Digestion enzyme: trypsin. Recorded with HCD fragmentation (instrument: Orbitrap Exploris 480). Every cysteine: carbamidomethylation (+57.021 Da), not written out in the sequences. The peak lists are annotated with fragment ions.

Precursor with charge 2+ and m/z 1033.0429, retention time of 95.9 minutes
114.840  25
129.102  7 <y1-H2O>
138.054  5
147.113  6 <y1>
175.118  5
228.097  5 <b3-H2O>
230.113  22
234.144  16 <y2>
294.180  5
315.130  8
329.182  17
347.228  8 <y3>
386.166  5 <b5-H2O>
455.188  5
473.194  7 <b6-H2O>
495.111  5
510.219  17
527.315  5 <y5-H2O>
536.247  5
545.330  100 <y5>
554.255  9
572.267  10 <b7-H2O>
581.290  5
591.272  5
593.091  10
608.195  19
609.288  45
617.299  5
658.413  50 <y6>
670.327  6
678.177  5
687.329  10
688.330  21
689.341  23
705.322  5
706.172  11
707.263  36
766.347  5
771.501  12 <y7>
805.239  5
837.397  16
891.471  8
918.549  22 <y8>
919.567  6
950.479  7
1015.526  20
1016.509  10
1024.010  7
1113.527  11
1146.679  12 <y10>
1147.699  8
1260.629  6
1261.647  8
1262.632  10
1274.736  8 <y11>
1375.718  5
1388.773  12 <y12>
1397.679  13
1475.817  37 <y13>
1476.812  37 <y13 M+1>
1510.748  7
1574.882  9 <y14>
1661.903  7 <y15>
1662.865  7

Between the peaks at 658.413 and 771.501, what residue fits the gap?
Peak-to-peak difference 113.088; matches leucine or isoleucine (L/I), residue mass 113.084.

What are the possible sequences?
- ASSGTSVSNQDLFILPTISK [secure, 99%]

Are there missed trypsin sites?
No missed cleavages.